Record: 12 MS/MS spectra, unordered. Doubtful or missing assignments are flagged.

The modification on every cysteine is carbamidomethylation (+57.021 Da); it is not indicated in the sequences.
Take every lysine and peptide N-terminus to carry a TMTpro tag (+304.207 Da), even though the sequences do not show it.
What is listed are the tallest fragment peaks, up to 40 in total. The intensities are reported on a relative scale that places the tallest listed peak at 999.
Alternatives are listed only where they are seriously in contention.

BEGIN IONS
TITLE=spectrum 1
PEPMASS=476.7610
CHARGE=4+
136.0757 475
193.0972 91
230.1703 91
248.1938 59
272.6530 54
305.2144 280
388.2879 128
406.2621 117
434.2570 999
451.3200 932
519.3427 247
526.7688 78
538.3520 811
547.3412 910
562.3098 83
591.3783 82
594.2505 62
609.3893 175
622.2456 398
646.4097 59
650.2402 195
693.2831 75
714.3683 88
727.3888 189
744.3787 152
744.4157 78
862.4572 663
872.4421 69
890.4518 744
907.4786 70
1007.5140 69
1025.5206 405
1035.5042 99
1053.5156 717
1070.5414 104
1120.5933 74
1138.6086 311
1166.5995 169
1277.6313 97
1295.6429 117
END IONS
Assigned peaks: nothing assigned
Suggested sequence: no peptide assigned

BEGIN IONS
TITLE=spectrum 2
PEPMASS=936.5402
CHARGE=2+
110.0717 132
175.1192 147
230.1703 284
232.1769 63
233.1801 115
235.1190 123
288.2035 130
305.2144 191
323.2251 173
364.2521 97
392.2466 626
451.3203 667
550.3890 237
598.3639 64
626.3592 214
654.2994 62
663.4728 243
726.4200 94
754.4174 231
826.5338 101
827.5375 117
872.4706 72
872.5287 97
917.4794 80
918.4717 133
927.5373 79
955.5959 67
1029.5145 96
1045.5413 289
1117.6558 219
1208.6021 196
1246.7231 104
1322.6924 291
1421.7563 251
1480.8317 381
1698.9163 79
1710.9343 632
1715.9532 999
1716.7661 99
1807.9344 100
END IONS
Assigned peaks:
mz,ion
110.07,imm. H
235.12,internal PH
305.21,intact tag
364.25,a(1)
392.25,b(1)
451.32,y(1)
550.39,y(2)
598.36,a(3)
626.36,b(3)
654.30,internal PHQYQ
663.47,y(3)
726.42,a(4)
754.42,b(4)
826.53,y(4)
827.54,y(4) isotope
917.48,b(5)
1045.54,b(6)
1117.66,y(6)
1208.60,b(7)
Suggested sequence: SPHQYQYLVK with an M+1 precursor (confidence 99%)
Share of listed intensity explained: 48%; Backbone bonds with an ion: 8 of 9; From protein: Unconventional myosin-Ic (MYO1C, A0A9F2R652); Residues: 225-234; Species: Python bivittatus

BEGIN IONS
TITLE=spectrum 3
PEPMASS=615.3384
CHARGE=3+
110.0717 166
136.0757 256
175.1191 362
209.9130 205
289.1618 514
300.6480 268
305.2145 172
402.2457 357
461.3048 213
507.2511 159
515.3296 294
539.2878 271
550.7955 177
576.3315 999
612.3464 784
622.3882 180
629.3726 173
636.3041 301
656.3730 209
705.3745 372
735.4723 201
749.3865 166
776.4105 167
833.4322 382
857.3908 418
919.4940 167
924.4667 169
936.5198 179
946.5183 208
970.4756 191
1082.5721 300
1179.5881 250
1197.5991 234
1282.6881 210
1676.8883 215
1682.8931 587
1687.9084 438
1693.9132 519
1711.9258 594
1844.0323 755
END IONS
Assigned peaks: nothing assigned
Suggested sequence: no peptide assigned

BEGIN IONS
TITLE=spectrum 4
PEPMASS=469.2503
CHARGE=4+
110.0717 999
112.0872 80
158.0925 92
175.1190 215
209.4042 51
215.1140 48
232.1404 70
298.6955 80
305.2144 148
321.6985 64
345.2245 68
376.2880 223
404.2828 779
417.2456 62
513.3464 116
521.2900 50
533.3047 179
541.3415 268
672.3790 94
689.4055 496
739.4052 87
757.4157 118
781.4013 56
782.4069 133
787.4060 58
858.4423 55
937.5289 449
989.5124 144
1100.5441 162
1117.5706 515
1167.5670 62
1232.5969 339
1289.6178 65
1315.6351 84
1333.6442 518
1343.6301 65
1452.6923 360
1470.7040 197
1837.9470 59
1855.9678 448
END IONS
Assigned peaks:
mz,ion
110.07,imm. H
112.09,imm. R-NH3
158.09,y(1)-NH3
175.12,y(1)
215.11,y(2)-NH3
232.14,y(2)
305.21,intact tag
321.70,b(3)(2+)
345.22,y(3)
376.29,a(1)
404.28,b(1)
513.35,a(2)
533.30,y(5)
541.34,b(2)
672.38,y(6)-NH3
689.41,y(6)
739.41,b(4)-H2O
757.42,b(4)
787.41,y(7)-NH3
858.44,y(8)-NH3
989.51,y(9)
1100.54,y(10)-NH3
1117.57,y(10)
1167.57,b(8)-H2O
1232.60,y(11)
1315.64,y(12)-H2O
1333.64,y(12)
1452.69,y(13)-H2O
1470.70,y(13)
Suggested sequence: VHTDQNAN(deam)RSTLGR (confidence 99%)
Share of listed intensity explained: 81%; Backbone bonds with an ion: 10 of 13; From protein: Sorbin and SH3 domain-containing protein 2 isoform X1 (SORBS2, A0A9F5MUI1); Residues: 629-642; Species: Python bivittatus

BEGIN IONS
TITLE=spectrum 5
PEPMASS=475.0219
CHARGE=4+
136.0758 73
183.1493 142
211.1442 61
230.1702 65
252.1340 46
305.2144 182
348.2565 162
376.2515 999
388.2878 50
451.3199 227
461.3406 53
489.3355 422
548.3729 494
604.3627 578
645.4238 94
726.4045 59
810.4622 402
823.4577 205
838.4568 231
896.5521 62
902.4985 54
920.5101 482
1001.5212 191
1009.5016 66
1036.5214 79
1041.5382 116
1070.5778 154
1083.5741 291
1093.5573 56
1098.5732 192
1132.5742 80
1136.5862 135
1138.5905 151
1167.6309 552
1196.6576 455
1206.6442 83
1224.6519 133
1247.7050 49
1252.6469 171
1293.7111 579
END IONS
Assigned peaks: nothing assigned
Suggested sequence: not identified

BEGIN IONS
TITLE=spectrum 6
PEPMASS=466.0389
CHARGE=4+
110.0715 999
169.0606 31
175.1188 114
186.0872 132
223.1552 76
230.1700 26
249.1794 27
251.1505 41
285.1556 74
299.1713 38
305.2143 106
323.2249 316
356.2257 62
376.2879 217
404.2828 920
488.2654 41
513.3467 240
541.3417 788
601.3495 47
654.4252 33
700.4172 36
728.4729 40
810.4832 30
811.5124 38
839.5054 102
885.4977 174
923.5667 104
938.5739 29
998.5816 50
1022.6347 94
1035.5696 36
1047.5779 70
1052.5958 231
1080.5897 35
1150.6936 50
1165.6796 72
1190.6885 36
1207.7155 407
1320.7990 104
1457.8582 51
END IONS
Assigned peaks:
mz,ion
175.12,y(1)
305.21,intact tag
376.29,a(1)
404.28,b(1)
488.27,y(3)-H2O
810.48,b(4)
923.57,b(5)
938.57,y(4)
1457.86,y(8)
Suggested sequence: VSRYIKW(diox)IR (confidence 90%)
Share of listed intensity explained: 26%; Backbone bonds with an ion: 4 of 8; From protein: Coagulation factor IX (LOC103058462, A0A9F2QY53); Residues: 443-451; Species: Python bivittatus

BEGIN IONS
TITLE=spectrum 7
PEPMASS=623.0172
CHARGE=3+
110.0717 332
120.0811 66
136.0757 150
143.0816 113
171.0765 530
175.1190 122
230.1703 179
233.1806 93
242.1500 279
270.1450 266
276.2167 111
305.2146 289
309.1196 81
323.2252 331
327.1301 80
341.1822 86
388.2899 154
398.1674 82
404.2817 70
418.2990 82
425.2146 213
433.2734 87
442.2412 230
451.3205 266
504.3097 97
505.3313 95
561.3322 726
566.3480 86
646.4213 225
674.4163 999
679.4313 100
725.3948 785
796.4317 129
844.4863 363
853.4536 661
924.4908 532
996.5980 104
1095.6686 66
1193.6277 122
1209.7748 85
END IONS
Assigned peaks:
mz,ion
143.08,internal AA
171.08,internal P(ox)G
175.12,y(1)
242.15,internal AGL
270.15,internal P(ox)GV
305.21,intact tag
341.18,internal GLP(ox)G
425.21,y(4)-NH3
433.27,b(2)
442.24,y(4)
504.31,b(3)
561.33,b(4)
646.42,a(5)
674.42,b(5)
725.39,y(7)
796.43,y(8)
844.49,b(7)
853.45,y(9)
924.49,y(10)
1193.63,y(13)
Suggested sequence: GAAGLP(ox)GVAGAP(ox)GLP(ox)GPR (confidence 70%) or something else (confidence 30%)

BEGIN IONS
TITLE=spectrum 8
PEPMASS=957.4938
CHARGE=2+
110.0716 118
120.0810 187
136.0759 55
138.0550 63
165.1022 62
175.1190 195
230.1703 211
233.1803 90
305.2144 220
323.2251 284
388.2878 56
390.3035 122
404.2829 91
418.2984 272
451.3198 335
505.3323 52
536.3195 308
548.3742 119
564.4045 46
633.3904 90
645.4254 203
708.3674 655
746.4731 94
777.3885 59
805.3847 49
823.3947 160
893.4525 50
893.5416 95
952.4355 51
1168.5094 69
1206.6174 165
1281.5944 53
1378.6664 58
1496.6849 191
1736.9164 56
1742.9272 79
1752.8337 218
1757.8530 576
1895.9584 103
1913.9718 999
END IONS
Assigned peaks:
mz,ion
120.08,imm. F
175.12,y(1)
305.21,intact tag
390.30,a(1)
418.30,b(1)
505.33,b(2)
536.32,y(4)
633.39,b(3)
708.37,y(6)
746.47,b(4)
805.38,y(7)-H2O
823.39,y(7)
952.44,y(8)
1168.51,y(10)
1206.62,b(8)
1281.59,y(11)
1378.67,b(10)
1496.68,y(13)
1913.97,p
Suggested sequence: ISQLSEEN(deam)GDLTFR (confidence 99%)
Share of listed intensity explained: 57%; Backbone bonds with an ion: 9 of 13; From protein: Nuclear mitotic apparatus protein 1 isoform X1 (NUMA1, A0A9F5J818); Residues: 209-222; Species: Python bivittatus

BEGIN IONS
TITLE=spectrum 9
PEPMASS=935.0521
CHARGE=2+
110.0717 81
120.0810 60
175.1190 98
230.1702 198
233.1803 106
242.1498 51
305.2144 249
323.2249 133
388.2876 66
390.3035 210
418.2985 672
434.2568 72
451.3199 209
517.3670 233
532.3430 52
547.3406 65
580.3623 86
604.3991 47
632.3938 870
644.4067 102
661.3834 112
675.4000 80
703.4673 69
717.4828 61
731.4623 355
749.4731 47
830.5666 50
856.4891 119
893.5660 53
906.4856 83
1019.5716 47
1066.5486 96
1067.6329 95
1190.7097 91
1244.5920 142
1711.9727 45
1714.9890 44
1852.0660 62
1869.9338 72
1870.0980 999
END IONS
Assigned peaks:
mz,ion
305.21,intact tag
390.30,a(1)
418.30,b(1)
451.32,y(1)
532.34,b(2)
580.36,y(2)
661.38,b(3)
893.57,y(5)
1190.71,y(7)-H2O
Suggested sequence: INEW(ox)LTLVEK (confidence 75%) or something else (confidence 25%)

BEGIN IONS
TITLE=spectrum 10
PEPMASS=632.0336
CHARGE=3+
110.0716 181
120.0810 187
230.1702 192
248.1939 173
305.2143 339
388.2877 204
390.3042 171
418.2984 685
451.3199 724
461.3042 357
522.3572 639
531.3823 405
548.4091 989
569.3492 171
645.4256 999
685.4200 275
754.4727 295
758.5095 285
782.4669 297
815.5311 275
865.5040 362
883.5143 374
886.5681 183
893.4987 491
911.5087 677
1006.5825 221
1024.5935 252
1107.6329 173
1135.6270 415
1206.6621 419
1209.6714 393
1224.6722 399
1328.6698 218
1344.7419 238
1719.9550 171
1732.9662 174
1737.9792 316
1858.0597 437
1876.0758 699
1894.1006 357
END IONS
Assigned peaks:
mz,ion
305.21,intact tag
390.30,a(1)
418.30,b(1)
451.32,y(1)
522.36,y(2)
531.38,b(2)
645.43,b(3)
685.42,y(3)
758.51,b(4)
815.53,b(5)
886.57,b(6)
1209.67,b(9)
Suggested sequence: LLNIGAALDYAK with an aluminium ion in place of three protons (+23.958 Da) (unlocalised) (confidence 90%)
From protein: Collagen alpha-3(VI) chain isoform X1 (COL6A3, A0A9F5IM57); Residues: 913-924; Species: Python bivittatus

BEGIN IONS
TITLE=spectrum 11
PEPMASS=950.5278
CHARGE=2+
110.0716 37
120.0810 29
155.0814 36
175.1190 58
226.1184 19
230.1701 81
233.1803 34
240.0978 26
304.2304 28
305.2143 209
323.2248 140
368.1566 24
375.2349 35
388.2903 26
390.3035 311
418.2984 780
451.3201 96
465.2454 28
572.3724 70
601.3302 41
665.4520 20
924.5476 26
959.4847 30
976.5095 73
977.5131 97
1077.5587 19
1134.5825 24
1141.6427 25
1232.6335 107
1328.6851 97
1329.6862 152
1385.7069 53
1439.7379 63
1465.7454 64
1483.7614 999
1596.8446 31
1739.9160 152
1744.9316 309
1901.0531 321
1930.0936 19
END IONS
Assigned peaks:
mz,ion
175.12,y(1)
305.21,intact tag
375.23,y(3)
390.30,a(1)
418.30,b(1)
572.37,b(3)
601.33,y(5)
924.55,b(7)
959.48,y(8)-NH3
976.51,y(8)
1077.56,y(9)
1134.58,y(10)
1328.69,y(12)
1329.69,y(12) isotope
1385.71,y(13)
1465.75,y(14)-NH3
Suggested sequence: LPGPPGTP(ox)YVPEISR (confidence 70%) or something else (confidence 30%)

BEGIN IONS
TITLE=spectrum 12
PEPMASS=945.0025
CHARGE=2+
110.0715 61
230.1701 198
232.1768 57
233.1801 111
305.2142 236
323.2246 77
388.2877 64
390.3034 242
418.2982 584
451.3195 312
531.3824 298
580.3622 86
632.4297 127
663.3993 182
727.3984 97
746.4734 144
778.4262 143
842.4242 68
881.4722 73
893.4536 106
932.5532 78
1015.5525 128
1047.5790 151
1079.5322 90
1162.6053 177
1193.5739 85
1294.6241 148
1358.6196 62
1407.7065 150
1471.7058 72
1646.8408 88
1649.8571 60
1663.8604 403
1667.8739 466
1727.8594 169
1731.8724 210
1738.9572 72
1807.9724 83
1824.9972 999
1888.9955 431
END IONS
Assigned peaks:
mz,ion
305.21,intact tag
390.30,a(1)
418.30,b(1)
451.32,y(1)
531.38,b(2)
580.36,y(2)
632.43,a(3)
1294.62,y(8)-CH4SO
1358.62,y(8)
1407.71,y(9)-CH4SO
1471.71,y(9)
1889.00,p
Suggested sequence: ILEAW(ox)DM(ox)NEK (confidence 30%) or ILEAW(ox)DNM(ox)EK (confidence 10%) or something else (confidence 60%)

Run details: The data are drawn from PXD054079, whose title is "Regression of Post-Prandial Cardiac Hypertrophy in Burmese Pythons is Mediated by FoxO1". The sample originates from Python bivittatus. Proteins were digested with trypsin. Tandem mass spectra were obtained on Q Exactive HF-X. Peaks come from MaxQuant's processed lists, in which most multiply charged fragments are given as 1+.